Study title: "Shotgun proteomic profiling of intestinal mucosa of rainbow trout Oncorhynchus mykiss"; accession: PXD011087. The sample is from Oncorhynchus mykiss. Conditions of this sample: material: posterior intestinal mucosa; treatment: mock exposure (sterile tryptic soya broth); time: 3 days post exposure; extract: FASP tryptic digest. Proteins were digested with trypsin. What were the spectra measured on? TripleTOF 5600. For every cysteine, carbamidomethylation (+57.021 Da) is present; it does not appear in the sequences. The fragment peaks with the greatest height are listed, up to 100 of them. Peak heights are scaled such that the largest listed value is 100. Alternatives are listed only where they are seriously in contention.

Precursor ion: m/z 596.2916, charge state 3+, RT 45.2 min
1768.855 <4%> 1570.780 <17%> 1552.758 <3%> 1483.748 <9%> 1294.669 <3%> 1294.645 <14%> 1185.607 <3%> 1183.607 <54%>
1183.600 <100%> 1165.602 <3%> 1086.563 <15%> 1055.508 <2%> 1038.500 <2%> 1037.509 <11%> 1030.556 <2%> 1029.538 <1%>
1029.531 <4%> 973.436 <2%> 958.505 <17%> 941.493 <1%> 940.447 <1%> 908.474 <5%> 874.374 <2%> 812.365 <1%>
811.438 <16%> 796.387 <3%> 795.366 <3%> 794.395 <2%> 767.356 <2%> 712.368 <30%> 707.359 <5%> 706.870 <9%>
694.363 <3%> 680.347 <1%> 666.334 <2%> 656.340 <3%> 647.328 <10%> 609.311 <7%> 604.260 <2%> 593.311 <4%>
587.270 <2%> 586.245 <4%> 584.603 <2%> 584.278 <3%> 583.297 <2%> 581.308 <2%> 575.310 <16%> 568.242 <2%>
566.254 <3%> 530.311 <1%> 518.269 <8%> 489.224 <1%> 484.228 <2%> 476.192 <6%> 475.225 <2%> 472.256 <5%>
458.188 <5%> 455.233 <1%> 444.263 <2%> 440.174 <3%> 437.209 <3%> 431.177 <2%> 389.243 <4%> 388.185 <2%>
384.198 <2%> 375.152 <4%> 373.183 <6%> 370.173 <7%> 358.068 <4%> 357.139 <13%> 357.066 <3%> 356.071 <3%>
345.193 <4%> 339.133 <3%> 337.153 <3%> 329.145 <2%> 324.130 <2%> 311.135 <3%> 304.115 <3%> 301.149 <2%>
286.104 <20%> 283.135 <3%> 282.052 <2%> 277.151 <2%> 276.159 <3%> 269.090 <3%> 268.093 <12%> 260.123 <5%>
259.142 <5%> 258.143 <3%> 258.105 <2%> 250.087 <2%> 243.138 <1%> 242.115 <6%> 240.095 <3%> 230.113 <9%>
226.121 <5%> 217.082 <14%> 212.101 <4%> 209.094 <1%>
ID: DTSATQPGAFVHGELEK, probability 0.99
Monoisotopic mass: 1785.8533 Da | Explained intensity: 54% | Bonds covered: 13 of 16 | Measured neutral mass: 1785.853 Da
Peaks accounted for: 217.08 [b2]; 226.12 [internal QP]; 230.11 [internal TQ]; 242.12 [internal TSA-H2O]; 258.14 [y2-H2O]; 260.12 [internal TSA]; 276.16 [y2]; 286.10 [b3-H2O]; 301.15 [internal ATQ]; 304.12 [b3]; 324.13 [internal HGE]; 357.14 [b4-H2O]; 375.15 [b4]; 388.19 [internal SATQ]; 389.24 [y3]; 458.19 [b5-H2O]; 472.26 [internal PGAFV]; 476.19 [b5]; 575.31 [y5]; 583.30 [y11-H2O(2+)]; 586.25 [b6-H2O]; 604.26 [b6]; 647.33 [y12-H2O(2+)]; 656.34 [y12(2+)]; 694.36 [y6-H2O]; 706.87 [y13(2+)]; 712.37 [y6]; 794.40 [y7-NH3]; 811.44 [y7]; 812.37 [b16-NH3(2+)]; 958.51 [y8]; 1029.54 [y9]; 1086.56 [y10]; 1165.60 [y11-H2O]; 1183.61 [y11]; 1294.65 [y12-NH3]; 1483.75 [y14]; 1552.76 [y15-H2O]; 1570.78 [y15]